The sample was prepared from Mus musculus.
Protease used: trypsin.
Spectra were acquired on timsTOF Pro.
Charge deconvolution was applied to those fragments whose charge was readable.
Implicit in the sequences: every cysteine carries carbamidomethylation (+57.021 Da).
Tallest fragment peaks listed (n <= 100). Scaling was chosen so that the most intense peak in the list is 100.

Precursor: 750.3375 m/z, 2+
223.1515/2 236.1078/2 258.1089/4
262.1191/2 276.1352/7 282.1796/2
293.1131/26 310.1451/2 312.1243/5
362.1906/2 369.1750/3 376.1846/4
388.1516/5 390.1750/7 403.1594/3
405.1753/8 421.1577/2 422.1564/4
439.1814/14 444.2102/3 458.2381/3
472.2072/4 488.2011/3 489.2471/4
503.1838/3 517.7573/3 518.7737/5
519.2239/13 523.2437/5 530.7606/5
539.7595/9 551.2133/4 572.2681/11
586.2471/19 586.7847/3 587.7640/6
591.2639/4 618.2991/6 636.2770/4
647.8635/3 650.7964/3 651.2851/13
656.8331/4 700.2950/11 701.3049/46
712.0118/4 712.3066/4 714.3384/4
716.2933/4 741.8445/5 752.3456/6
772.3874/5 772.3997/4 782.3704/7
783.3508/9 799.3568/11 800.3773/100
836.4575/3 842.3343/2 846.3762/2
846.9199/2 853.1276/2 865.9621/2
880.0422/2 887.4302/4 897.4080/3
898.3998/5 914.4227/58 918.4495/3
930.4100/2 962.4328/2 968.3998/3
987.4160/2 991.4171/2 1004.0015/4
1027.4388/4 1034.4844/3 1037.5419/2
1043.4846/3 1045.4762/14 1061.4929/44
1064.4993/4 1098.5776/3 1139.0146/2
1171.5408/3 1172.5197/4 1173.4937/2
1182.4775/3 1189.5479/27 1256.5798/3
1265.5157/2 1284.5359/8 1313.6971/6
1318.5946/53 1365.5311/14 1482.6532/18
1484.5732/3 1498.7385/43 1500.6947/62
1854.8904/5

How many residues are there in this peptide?
The peptide is 11 residues long.

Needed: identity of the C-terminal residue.
Tyrosine, written Y.

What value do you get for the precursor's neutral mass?
1498.660 Da [(m/z − 1.00728) × 2].

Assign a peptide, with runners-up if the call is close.
- NK[hydroxyisobutyryl]DQEVNFQEY (prob. 0.90)

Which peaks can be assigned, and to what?
800.3773	b6
914.4227	b7
1318.5946	b10
701.3049	b5
1061.4929	b8
1189.5479	b9
293.1131	y2-H2O
586.2471	y4
439.1814	y3
651.2851	b10-NH3^2
519.2239	NFQE internal
799.3568	y6
700.2950	y5
572.2681	b4
783.3508	b6-NH3
405.1753	FQE internal
390.1750	NFQ internal
276.1352	FQ internal
782.3704	b6-H2O
772.3874	a6
422.1564	y3-NH3
472.2072	DQEV internal
258.1089	QE internal
489.2471	VNFQ internal
1172.5197	b9-NH3
1171.5408	b9-H2O
897.4080	b7-NH3
650.7964	b10-H2O^2
444.2102	b3
1043.4846	b8-H2O
262.1191	NF internal

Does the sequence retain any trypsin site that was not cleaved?
Missed sites: 0.

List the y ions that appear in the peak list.
y3, y4, y5 and y6.